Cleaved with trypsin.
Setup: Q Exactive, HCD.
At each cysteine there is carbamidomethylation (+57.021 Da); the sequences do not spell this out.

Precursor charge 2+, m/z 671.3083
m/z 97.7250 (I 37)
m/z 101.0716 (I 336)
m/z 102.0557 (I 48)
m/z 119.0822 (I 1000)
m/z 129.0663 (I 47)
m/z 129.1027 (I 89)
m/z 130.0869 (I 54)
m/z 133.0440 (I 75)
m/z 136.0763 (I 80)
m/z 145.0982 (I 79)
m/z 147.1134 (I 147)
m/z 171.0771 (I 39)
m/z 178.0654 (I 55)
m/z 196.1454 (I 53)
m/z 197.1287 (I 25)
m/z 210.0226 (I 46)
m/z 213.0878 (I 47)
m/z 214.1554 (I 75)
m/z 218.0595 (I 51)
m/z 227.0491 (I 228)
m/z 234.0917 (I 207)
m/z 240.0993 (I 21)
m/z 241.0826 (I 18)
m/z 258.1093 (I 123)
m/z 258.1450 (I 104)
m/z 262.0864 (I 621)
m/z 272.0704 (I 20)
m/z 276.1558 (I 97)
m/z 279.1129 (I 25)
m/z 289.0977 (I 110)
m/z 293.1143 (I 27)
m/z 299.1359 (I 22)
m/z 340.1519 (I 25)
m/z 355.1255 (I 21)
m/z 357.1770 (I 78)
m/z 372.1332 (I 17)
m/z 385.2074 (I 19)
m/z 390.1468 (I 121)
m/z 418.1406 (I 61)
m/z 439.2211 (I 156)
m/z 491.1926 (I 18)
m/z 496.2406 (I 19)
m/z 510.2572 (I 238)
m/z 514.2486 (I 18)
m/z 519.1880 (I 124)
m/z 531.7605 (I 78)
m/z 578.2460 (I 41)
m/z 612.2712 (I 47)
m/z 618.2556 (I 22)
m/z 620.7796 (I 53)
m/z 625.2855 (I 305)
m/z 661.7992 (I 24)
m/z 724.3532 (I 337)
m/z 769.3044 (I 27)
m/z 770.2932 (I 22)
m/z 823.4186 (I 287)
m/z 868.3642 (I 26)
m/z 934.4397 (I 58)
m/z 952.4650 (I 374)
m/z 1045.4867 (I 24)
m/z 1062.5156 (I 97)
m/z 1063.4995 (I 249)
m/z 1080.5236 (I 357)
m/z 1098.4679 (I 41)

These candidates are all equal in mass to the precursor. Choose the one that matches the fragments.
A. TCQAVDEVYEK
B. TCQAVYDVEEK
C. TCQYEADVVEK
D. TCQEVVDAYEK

Candidate D: TCQEVVDAYEK. How many b and y ions does each candidate match? 8 for A, 7 for B, 7 for C and 14 for D.

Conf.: 99%
Annotation:
262.09	b2
952.47	y8
1080.52	y9
724.35	y6
101.07	Q immonium
625.29	y5
823.42	y7
1063.50	y9-NH3
510.26	y4
234.09	a2
439.22	y3
147.11	y1
519.19	b4
258.11	int. QE
390.15	b3
289.10	int. CQ
258.15	y2-H2O
276.16	y2
1062.52	y9-H2O
129.10	y1-H2O
136.08	Y immonium
357.18	int. QEV
531.76	y9-H2O²⁺
133.04	C(cam) immonium
418.14	int. CQE
130.09	y1-NH3
620.78	y10²⁺
102.06	E immonium
612.27	y10-NH3²⁺
293.11	int. YE
618.26	b5
240.10	int. QE-H2O
385.21	int. VVDA
491.19	a4
372.13	b3-H2O